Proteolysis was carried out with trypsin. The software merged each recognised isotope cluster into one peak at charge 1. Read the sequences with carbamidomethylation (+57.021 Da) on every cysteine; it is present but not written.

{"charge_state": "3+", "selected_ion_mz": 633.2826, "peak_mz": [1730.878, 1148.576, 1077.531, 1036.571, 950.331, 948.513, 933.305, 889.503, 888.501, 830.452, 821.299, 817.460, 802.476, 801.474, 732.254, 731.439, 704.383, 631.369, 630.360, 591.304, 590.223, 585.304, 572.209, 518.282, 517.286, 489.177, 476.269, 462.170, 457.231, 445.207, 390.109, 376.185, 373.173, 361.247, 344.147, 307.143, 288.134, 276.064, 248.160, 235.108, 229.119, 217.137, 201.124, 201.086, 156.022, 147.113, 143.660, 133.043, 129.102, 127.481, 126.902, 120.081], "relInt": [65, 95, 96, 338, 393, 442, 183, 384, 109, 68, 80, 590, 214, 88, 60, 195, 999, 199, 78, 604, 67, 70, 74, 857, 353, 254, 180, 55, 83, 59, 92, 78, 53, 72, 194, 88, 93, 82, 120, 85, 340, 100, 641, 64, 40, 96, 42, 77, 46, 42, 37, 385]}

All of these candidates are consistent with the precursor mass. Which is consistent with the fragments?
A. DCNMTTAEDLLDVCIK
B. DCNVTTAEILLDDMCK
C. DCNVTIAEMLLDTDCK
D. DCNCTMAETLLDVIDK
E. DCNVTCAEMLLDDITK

E
b and y ions with a match: 3 for A, 6 for B, 6 for C, 3 for D and 16 for E.

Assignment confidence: very strong, 99%
Identified fragments:
147.113: y1
248.160: y2
361.247: y3
476.269: y4
591.304: y5
704.383: y6
817.460: y7
948.513: y8
1077.531: y9
1148.576: y10
276.064: b2
390.109: b3
489.177: b4
590.223: b5
821.299: b7
950.331: b8
129.102: y1-H2O
572.209: b5-H2O
732.254: b6-H2O
933.305: b8-NH3
201.086: int AE
201.124: int VT
229.119: int LD
344.147: int LDD
457.231: int LLDD
133.043: C(cam) immonium